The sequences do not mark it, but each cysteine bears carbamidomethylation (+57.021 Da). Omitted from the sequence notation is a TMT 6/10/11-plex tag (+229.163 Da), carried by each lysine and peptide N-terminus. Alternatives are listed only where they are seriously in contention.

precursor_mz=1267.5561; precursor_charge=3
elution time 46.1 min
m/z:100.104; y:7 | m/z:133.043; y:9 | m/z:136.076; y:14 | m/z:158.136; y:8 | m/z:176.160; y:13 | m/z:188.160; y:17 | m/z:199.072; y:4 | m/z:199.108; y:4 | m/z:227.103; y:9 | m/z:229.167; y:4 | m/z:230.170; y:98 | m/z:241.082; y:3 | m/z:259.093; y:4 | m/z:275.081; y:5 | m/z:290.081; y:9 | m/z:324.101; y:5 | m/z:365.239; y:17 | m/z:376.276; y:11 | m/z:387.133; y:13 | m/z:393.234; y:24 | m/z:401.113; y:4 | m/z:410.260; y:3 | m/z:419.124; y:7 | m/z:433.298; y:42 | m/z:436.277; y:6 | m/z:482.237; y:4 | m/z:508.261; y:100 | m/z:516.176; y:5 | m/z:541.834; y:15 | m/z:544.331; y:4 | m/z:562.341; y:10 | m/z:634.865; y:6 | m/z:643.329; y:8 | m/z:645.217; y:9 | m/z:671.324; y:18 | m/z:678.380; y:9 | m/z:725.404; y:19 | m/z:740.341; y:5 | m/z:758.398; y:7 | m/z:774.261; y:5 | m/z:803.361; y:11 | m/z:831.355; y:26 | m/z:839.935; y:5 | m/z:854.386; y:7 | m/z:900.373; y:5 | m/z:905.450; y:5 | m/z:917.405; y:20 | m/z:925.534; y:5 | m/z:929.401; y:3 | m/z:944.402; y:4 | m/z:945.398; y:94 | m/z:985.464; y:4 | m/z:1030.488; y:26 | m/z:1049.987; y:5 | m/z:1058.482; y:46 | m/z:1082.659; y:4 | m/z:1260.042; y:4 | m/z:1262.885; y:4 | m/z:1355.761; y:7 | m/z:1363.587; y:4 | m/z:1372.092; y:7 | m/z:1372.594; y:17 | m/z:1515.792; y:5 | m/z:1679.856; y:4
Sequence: YDYCNIPECEEECMYCSGEKYEGK 0.99
Modifications: only the fixed ones
Elemental formula: C153[13C]12H245N34[15N]3O55S5
Monoisotopic mass: 3799.6429 Da
Mass error: +0.9 ppm
Explained intensity: 88%
Source protein: Plasminogen (Plg, P20918)
Position in protein: 173-196
Observed mass: 3799.646 Da
Residues the ladder does not order: P7-E11, G18-E19
Peak annotations: 376.276 y_1 | 433.298 y_2 | 562.341 y_3 | 725.404 y_4 | 1082.659 y_5 | 541.834 y_5²⁺ | 634.865 y_7²⁺ | 1355.761 y_8 | 678.380 y_8²⁺ | 1515.792 y_9 | 758.398 y_9²⁺ | 839.935 y_10²⁺ | 905.450 y_11²⁺ | 985.464 y_12²⁺ | 1049.987 y_13²⁺ | 1372.092 y_18²⁺ | 393.234 b_1 | 508.261 b_2 | 671.324 b_3 | 831.355 b_4 | 945.398 b_5 | 1058.482 b_6 | 544.331 y_3-H2O | 1363.587 y_18-NH3²⁺ | 365.239 a_1 | 643.329 a_3 | 803.361 a_4 | 917.405 a_5 | 1030.488 a_6 | 199.108 int(PE-CO) | 227.103 int(PE) | 241.082 int(EE-H2O) | 259.093 int(EE) | 275.081 int(CN) | 290.081 int(EC) | 324.101 int(YC) | 387.133 int(PEC) | 401.113 int(ECE-H2O) | 419.124 int(ECE) | 516.176 int(PECE) | 645.217 int(PECEE) | 774.261 int(PECEEE) | 133.043 C(cam) immonium | 136.076 Y immonium | 230.170 intact tag | 1372.594 y_18²⁺+i

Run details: This sample is of Mus musculus origin. Recorded for this sample: strain: C57BL/6 background; material: tibialis anterior muscle; health: mixed: healthy and Duchenne muscular dystrophy models; multiplexed genotypes: wild type, mdx, mdx52 (3 mice each); fraction: IEF fraction 24. Peptides were produced with trypsin as the protease. Which instrument and fragmentation? Q Exactive and HCD.